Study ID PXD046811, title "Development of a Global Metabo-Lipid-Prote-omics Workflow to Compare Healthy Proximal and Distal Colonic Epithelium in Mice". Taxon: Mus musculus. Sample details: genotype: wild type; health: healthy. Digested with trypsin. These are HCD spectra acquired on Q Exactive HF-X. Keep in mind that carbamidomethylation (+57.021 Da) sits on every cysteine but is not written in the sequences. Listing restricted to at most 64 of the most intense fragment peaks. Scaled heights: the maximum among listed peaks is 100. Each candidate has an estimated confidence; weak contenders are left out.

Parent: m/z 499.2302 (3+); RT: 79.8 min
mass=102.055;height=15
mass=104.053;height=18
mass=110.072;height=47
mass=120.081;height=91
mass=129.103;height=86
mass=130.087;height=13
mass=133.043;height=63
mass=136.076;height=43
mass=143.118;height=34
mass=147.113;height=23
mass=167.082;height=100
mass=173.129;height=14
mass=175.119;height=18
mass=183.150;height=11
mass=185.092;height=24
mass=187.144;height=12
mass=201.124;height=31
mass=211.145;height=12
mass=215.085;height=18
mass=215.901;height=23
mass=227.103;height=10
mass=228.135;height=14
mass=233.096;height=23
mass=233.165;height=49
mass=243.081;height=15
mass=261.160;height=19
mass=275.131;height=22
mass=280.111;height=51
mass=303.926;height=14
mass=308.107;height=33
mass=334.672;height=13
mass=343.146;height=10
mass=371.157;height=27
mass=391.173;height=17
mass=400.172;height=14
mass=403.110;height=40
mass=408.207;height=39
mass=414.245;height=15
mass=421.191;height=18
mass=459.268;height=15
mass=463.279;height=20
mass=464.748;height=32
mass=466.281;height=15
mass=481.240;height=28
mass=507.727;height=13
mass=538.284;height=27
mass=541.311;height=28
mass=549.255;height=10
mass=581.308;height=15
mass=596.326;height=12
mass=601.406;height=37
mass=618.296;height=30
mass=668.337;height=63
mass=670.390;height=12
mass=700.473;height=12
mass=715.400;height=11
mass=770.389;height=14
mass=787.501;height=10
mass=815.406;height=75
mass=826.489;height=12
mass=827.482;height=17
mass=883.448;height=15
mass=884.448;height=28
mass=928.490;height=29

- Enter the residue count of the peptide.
  11 residues in total.

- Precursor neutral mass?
  With 1.00728 as the proton mass, (m/z − 1.00728) × 3 = 1494.669 Da.

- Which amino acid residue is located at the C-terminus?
  K, that is, lysine.

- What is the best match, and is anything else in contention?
  EMCFLFSDRYK
Conf.: 99%

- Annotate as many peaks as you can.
  147.113: y1 +K
466.281: y3 +RY
581.308: y4 +D
668.337: y5 +S
334.672: y5²⁺
815.406: y6 +F
408.207: y6²⁺
928.490: y7 +L
464.748: y7²⁺
538.284: y8²⁺ +F
618.296: y9²⁺ +C
129.103: y1-H2O
130.087: y1-NH3
243.081: b2-H2O
403.110: b3-H2O
102.055: a1
233.096: a2
421.191: internal CFL
104.053: imm. M
120.081: imm. F
133.043: imm. C(cam)
136.076: imm. Y